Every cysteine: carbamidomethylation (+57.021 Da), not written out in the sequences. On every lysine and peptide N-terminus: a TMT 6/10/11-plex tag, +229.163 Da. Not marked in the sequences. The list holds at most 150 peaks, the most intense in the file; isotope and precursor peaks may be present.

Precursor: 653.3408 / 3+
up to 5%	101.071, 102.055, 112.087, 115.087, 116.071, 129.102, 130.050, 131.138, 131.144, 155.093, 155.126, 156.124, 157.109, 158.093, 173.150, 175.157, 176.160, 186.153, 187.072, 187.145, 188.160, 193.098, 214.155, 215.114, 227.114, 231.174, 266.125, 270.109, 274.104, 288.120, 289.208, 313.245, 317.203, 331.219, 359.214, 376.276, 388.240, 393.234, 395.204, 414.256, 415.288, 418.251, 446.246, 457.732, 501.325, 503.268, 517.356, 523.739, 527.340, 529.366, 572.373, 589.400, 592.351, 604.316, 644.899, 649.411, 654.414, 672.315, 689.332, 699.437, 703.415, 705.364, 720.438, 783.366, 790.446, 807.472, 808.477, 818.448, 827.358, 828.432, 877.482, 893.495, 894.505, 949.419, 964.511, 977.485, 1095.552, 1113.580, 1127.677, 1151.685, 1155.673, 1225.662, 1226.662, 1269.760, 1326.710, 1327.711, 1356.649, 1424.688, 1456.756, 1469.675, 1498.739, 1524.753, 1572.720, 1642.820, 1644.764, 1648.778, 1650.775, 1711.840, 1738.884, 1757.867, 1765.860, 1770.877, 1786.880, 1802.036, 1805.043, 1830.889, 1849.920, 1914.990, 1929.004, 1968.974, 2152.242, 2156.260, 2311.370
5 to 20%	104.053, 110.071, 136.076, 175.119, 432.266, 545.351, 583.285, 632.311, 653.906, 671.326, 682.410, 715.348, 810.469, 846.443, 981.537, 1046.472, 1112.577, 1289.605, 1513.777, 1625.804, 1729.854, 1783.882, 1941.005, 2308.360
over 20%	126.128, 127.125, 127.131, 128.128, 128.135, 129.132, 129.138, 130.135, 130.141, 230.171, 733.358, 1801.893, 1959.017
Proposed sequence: SEGETIMSSSMGKR
Estimated probability: 99%
Modifications: only the fixed ones | Molecular formula: C74[13C]8H142N20[15N]2O28S2 | Precursor error: -0.4 ppm | Share of listed intensity explained: 54% | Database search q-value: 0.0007 | Organism: Homo sapiens | Neutral mass: 1957.001 Da | Order taken from the database: G12-K13
Peak annotations: imm E (102.055), imm M (104.053), imm R-NH3 (112.087), reporter ion (126.128), reporter ion (127.125), reporter ion (127.131), reporter ion (128.128), reporter ion (128.135), reporter ion (129.132), reporter ion (129.138), reporter ion (130.135), reporter ion (130.141), reporter ion (131.138), reporter ion (131.144), y1-H2O (157.109), y1-NH3 (158.093), y1 (175.119), cleaved tag (230.171), cleaved tag isotope (231.174), internal GET-H2O (270.109), internal GET (288.120), a1 (289.208), b1 (317.203), a2 (418.251), b2 (446.246), b3 (503.268), y3-NH3 (572.373), y3 (589.400), a4 (604.316), b4 (632.311), y4-NH3 (703.415), a5 (705.364), b5-H2O (715.348), y4 (720.438), b5 (733.358), y5-NH3 (790.446), y5 (807.472), y5 isotope (808.477), a6 (818.448), b6-H2O (828.432), b6 (846.443), y6-NH3 (877.482), y6 (894.505), y7-NH3 (964.511), b7 (977.485), y7 (981.537), y8-NH3 (1095.552), y8 (1112.577), y8 isotope (1113.580), y9 (1225.662), y9 isotope (1226.662), y10 (1326.710)

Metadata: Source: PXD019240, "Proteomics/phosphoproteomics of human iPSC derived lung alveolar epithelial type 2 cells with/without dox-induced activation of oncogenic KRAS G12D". Species of origin: Homo sapiens. Conditions of this sample: strain: iPSC line with NKX2-1 GFP and SFTPC tdTomato reporters; material: iPSC-derived alveolar epithelial type 2 cells; genotype: doxycycline-inducible KRAS G12D in AAVS1; extract: whole proteome; tmt mix: doxycycline vs vehicle. Digestion of the proteins employed trypsin. The instrument used was Q Exactive HF-X. Where isotope peaks gave a fragment's charge, it was converted to its singly charged m/z.